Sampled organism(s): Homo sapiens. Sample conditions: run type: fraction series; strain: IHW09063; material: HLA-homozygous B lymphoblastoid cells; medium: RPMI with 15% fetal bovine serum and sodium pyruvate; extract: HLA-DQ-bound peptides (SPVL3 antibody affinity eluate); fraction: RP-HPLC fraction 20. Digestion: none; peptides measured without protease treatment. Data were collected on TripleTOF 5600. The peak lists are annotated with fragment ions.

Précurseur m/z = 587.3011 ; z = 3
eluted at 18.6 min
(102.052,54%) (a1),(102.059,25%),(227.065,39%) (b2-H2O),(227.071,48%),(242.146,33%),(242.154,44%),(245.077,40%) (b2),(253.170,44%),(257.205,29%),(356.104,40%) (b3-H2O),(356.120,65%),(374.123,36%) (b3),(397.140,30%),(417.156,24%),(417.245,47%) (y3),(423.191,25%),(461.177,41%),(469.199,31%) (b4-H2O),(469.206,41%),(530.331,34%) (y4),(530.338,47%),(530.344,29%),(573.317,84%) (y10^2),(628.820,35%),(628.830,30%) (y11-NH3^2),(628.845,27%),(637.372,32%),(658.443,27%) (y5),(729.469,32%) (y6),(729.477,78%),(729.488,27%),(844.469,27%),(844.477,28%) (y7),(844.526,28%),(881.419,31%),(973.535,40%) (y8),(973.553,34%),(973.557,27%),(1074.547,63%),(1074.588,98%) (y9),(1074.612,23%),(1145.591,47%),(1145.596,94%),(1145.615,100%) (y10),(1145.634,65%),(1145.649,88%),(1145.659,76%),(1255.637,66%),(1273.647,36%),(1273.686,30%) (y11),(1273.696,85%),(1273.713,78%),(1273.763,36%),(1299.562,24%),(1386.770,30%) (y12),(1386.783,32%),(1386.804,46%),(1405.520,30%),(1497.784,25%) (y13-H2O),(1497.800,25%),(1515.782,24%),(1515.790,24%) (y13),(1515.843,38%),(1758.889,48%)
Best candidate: EDELQATEDAKLRLE
Match confidence: very high
Mods: none | Elemental formula: C73H122N20O30 | Precursor mass error: +10.2 ppm | Bonds covered: 11 of 14 | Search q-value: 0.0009 | Precursor neutral mass: 1758.881 Da